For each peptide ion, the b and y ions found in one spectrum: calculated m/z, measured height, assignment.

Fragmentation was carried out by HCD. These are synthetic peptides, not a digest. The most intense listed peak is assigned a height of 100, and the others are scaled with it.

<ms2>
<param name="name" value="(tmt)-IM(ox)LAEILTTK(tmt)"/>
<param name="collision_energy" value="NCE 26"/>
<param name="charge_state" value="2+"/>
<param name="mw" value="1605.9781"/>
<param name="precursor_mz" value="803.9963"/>
<x>343.254 376.276 477.323 490.290 578.371 603.374 674.411 691.455 916.538 933.582 1004.619 1029.622 1117.703 1130.669 1231.717 1264.738</x>
<y>100 57 51 29 75 35 35 87 57 50 53 45 34 24 10 45</y>
<ann>"b1+" "y1+" "y2+" "b2+" "y3+" "b3+" "b4+" "y4+" "b6+" "y6+" "y7+" "b7+" "y8+" "b8+" "b9+" "y9+"</ann>
</ms2>

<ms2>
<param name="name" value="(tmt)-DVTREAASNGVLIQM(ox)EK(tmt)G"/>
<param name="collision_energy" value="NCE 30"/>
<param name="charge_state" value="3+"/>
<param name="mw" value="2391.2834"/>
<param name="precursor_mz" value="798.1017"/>
<x>345.197 433.297 530.285 562.340 587.307 615.817 665.352 709.375 721.894 778.436 837.434 842.465 950.518 1063.602 1230.628 1329.696 1442.780 1555.864</x>
<y>17 21 3 21 14 48 83 14 100 41 14 21 7 3 3 7 7 3</y>
<ann>"b1+" "y2+" "b8++" "y3+" "b9++" "b10++" "b11++" "y4+" "b12++" "b13++" "y5+" "b14++" "y6+" "y7+" "b10+" "b11+" "b12+" "b13+"</ann>
</ms2>

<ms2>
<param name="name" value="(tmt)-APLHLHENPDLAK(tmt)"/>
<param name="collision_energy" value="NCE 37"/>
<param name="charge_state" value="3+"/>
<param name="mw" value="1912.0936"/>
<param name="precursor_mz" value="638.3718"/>
<x>301.207 324.705 376.276 381.247 386.742 398.260 447.313 449.777 511.344 514.298 560.397 571.319 576.814 619.846 633.356 648.403 675.424 677.359 701.886 761.487 772.477 806.954 886.520 898.546 1015.562 1141.632 1152.621</x>
<y>34 59 61 17 6 7 42 30 72 35 56 35 9 6 4 100 19 14 3 74 92 5 33 5 26 4 8</y>
<ann>"b1+" "b4++" "y1+" "b5++" "y5++" "b2+" "y2+" "b6++" "b3+" "b7++" "y3+" "b8++" "y8++" "b9++" "y9++" "b4+" "y4+" "b10++" "y10++" "b5+" "y5+" "y12++" "y6+" "b6+" "y7+" "b8+" "y8+"</ann>
</ms2>

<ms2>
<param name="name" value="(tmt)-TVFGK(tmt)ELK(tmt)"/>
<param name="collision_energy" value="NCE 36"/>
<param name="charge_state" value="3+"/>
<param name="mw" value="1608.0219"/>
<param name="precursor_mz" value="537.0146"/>
<x>331.218 376.276 430.286 488.334 489.360 496.321 516.845 560.842 577.355 590.379 618.402 634.376 639.913 1032.682 1120.677 1179.750 1233.761</x>
<y>64 100 50 11 54 20 56 65 23 89 68 10 92 13 8 5 6</y>
<ann>"b1+" "y1+" "b2+" "y4++" "y2+" "b5++" "y5++" "b6++" "b3+" "y6++" "y3+" "b4+" "y7++" "y5+" "b6+" "y6+" "b7+"</ann>
</ms2>

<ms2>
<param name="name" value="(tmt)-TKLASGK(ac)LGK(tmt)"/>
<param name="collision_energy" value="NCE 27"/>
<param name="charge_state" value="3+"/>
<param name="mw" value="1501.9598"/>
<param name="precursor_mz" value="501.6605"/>
<x>273.694 286.702 322.221 358.747 365.737 376.276 387.258 430.774 433.297 459.313 466.292 479.300 535.842 546.381 572.397 643.434 716.487 730.466 773.508 787.488 860.540 957.593</x>
<y>6 2 1 6 1 9 3 3 100 10 1 28 8 52 9 11 3 6 4 4 5 5</y>
<ann>"y3++" "b3++" "b4++" "y4++" "b5++" "y1+" "y5++" "y6++" "y2+" "b2+" "y7++" "b7++" "b8++" "y3+" "b3+" "b4+" "y4+" "b5+" "y5+" "b6+" "y6+" "b7+"</ann>
</ms2>

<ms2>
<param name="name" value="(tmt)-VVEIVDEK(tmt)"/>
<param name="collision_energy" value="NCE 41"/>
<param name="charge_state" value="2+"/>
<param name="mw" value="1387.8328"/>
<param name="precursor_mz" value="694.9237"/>
<x>329.239 376.276 428.307 505.318 557.350 620.345 670.434 719.414 769.502 832.498 884.529 961.540 1013.572 1060.609</x>
<y>94 36 43 64 100 26 33 18 11 14 25 11 3 10</y>
<ann>"b1+" "y1+" "b2+" "y2+" "b3+" "y3+" "b4+" "y4+" "b5+" "y5+" "b6+" "y6+" "b7+" "y7+"</ann>
</ms2>

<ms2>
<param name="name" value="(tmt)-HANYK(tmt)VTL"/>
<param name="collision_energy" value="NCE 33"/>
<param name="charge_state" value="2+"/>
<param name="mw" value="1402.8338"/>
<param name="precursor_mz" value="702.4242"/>
<x>367.229 438.266 536.819 552.309 586.353 636.877 689.476 715.372 852.539 966.582 1037.619</x>
<y>59 28 57 19 100 62 18 14 13 29 60</y>
<ann>"b1+" "b2+" "b5++" "b3+" "b6++" "b7++" "y4+" "b4+" "y5+" "y6+" "y7+"</ann>
</ms2>

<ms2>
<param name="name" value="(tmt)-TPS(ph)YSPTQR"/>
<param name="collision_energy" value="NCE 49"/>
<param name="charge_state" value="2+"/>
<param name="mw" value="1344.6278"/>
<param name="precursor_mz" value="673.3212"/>
<x>175.119 303.178 331.218 404.225 501.278 588.310 751.373</x>
<y>100 14 88 5 33 14 6</y>
<ann>"y1+" "y2+" "b1+" "y3+" "y4+" "y5+" "y6+"</ann>
</ms2>

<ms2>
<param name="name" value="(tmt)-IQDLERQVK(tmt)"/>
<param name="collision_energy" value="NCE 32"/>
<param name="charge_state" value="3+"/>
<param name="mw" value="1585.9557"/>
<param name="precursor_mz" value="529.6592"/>
<x>343.254 376.276 380.256 444.777 471.313 475.344 492.787 501.319 556.817 558.832 586.340 603.403 606.351 622.862 699.424 828.466</x>
<y>7 21 17 1 5 14 15 100 5 3 63 14 4 11 12 11</y>
<ann>"b1+" "y1+" "y4++" "y5++" "b2+" "y2+" "b6++" "y6++" "b7++" "y7++" "b3+" "y3+" "b8++" "y8++" "b4+" "b5+"</ann>
</ms2>

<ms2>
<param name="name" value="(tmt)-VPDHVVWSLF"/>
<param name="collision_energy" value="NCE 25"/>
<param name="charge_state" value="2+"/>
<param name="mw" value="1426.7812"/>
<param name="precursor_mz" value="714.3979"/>
<x>166.086 279.170 329.239 366.202 389.226 438.761 531.800 541.318 552.282 575.316 631.858 651.350 678.377 777.446 876.514 1062.593 1099.557 1149.625</x>
<y>2 9 7 3 43 100 72 6 17 92 22 4 8 21 34 4 2 2</y>
<ann>"y1+" "y2+" "b1+" "y3+" "b5++" "b6++" "b7++" "b3+" "y4+" "b8++" "b9++" "y5+" "b4+" "b5+" "b6+" "b7+" "y9+" "b8+"</ann>
</ms2>

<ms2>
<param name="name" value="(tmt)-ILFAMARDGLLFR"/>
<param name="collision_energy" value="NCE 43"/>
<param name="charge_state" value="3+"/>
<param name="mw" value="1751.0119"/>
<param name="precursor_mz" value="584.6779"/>
<x>175.119 322.187 343.254 435.271 456.338 474.275 516.815 539.795 548.355 574.328 575.313 602.839 603.407 605.377 648.848 659.381 674.444 705.390 715.923 720.404 789.457 805.484 876.521 1317.755</x>
<y>100 14 46 12 58 6 8 4 6 16 8 29 54 69 9 44 66 22 24 29 6 16 6 1</y>
<ann>"y1+" "y2+" "b1+" "y3+" "b2+" "y8++" "b7++" "y9++" "y4+" "b8++" "y10++" "b9++" "b3+" "y5+" "y11++" "b10++" "b4+" "y12++" "b11++" "y6+" "b12++" "b5+" "b6+" "b10+"</ann>
</ms2>

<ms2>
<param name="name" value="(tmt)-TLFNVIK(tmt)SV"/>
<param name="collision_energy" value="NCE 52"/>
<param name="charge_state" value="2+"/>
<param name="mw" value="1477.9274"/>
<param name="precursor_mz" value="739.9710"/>
<x>331.218 444.302 562.376 591.370 675.460 705.413 804.482</x>
<y>100 61 11 34 4 45 5</y>
<ann>"b1+" "b2+" "y3+" "b3+" "y4+" "b4+" "b5+"</ann>
</ms2>